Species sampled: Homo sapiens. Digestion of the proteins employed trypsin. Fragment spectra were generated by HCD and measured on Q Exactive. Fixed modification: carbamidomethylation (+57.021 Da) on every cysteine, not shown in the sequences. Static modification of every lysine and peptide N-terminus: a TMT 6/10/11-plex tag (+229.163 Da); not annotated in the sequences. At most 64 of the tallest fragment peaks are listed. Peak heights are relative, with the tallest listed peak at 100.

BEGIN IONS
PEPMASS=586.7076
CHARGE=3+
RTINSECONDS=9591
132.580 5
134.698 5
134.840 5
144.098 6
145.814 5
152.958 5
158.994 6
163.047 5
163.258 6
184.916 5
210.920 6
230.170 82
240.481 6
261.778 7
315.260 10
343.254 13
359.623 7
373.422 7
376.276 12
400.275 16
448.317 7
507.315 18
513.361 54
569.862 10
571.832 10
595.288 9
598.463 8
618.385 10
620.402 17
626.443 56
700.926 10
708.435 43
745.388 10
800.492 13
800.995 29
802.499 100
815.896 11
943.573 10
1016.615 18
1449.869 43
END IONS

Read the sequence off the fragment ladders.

The 3+ precursor at m/z 586.7076 corresponds to a neutral mass of 1757.101 Da.

The y ions, taken from the C-terminus, build up from water plus a proton (19.018):
y1 376.276: +357.258 = K(+229.16)
y2 507.315: +131.039 = M
y3 620.402: +113.087 = L/I
Step from the final y ion to the whole peptide (MH+): 1137.71 = residues left unassigned

The b ladder begins at 1.007 (a proton) and is read from the N-terminus:
b1 343.254: +342.247 = L/I with the terminal +229.16
b2 400.275: +57.021 = G
b3 513.361: +113.086 = L/I
b4 626.443: +113.082 = L/I

b 626.443 plus y 620.402 differs from the neutral mass plus two protons by 512.27 = residues left unassigned

That gives LGLL[512.27]LMK; these steps do not settle the rest. Each L may be isoleucine.

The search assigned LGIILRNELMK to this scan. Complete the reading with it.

512.27 Da is LRNE, whose residues add up to 512.271.
The peptide's calculated mass is 1757.100 Da.

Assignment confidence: high, 99%
Ion assignments: 230.170 is whole tag; 315.260 is a1; 343.254 is b1; 376.276 is y1; 400.275 is b2; 448.317 is b6 2+; 507.315 is y2; 513.361 is b3; 569.862 is b8 2+; 620.402 is y3; 626.443 is b4; 708.435 is y10 2+